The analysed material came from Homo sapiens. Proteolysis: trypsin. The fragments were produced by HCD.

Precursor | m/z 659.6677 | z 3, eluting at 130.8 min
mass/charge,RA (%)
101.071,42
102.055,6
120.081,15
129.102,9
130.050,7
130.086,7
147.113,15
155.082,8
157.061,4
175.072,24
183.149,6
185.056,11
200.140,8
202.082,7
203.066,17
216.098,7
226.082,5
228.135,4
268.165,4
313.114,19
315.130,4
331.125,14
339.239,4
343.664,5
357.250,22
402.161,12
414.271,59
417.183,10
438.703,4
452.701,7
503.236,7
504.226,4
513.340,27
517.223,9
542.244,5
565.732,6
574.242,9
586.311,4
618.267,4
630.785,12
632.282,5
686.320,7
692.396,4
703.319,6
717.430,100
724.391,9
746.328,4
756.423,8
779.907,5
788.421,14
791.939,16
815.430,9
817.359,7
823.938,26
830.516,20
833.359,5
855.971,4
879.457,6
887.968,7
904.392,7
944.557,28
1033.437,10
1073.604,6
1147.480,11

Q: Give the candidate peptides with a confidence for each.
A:
* DSQAQRM(ox)AENLGFVGPLK	0.99

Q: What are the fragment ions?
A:
101.071	immonium Q
102.055	immonium E
120.081	immonium F
129.102	y_1-H2O
130.086	y_1-NH3
147.113	y_1
155.082	int. GP
175.072	a_2
185.056	b_2-H2O
200.140	int. NL-CO
203.066	b_2
216.098	int. SQ
228.135	int. NL
268.165	int. GPL
313.114	b_3-H2O
315.130	int. AEN
331.125	b_3
339.239	y_3-H2O
343.664	b_6++
357.250	y_3
402.161	b_4
414.271	y_4
417.183	b_7++
452.701	b_8++
503.236	int. AQRM(ox)
504.226	int. RM(ox)AE
513.340	y_5
517.223	b_9++
565.732	b_10-NH3++
574.242	b_10++
630.785	b_11++
686.320	b_6
692.396	y_13-CH4SO++
717.430	y_7
724.391	y_13++
756.423	y_14-CH4SO++
779.907	y_14-NH3++
788.421	y_14++
791.939	y_15-CH4SO++
815.430	y_15-NH3++
823.938	y_15++
830.516	y_8
833.359	b_7
855.971	y_16-CH4SO++
879.457	y_16-NH3++
887.968	y_16++
904.392	b_8
944.557	y_9
1033.437	b_9
1073.604	y_10
1147.480	b_10

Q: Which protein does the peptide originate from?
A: Succinate--CoA ligase [GDP-forming] subunit beta, mitochondrial (SUCLG2, Q96I99), residues 201 to 218.